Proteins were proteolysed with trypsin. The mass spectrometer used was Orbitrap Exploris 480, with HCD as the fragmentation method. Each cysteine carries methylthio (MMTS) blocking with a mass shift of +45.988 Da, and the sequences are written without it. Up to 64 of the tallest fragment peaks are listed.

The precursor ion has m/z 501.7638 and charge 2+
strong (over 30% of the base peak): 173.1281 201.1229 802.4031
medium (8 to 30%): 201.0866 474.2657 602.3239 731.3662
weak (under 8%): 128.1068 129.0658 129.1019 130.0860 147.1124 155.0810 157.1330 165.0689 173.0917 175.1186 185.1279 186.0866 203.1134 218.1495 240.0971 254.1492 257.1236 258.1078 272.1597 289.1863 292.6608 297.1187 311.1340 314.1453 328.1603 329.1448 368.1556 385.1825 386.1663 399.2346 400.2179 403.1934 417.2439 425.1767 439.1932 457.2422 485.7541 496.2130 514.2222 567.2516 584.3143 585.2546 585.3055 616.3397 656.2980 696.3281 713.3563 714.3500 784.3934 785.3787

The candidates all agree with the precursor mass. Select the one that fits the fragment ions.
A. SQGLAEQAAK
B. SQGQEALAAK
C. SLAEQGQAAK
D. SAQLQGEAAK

Choice C (SLAEQGQAAK). Compare the matched b and y ions: 7 for A, 5 for B, 11 for C and 7 for D.

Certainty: 99%
Peaks accounted for:
y1-H2O: 129.10
y1-NH3: 130.09
y1: 147.11
int. LA-CO: 157.13
int. AE-CO: 173.09
a2: 173.13
int. LA: 185.13
int. QG: 186.09
int. AE: 201.09
b2: 201.12
y2: 218.15
int. EQ-H2O: 240.10
b3-H2O: 254.15
int. GQA: 257.12
int. EQ: 258.11
b3: 272.16
y3: 289.19
int. AEQ-H2O: 311.13
int. QGQ: 314.15
int. GQAA: 328.16
int. AEQ: 329.14
int. QGQA: 385.18
int. AEQG: 386.17
y4-H2O: 399.23
y4-NH3: 400.22
y4: 417.24
y5-NH3: 457.24
y5: 474.27
y6: 602.32
b7-H2O: 696.33
y7-H2O: 713.36
y7: 731.37
y8-H2O: 784.39
b8: 785.38
y8: 802.40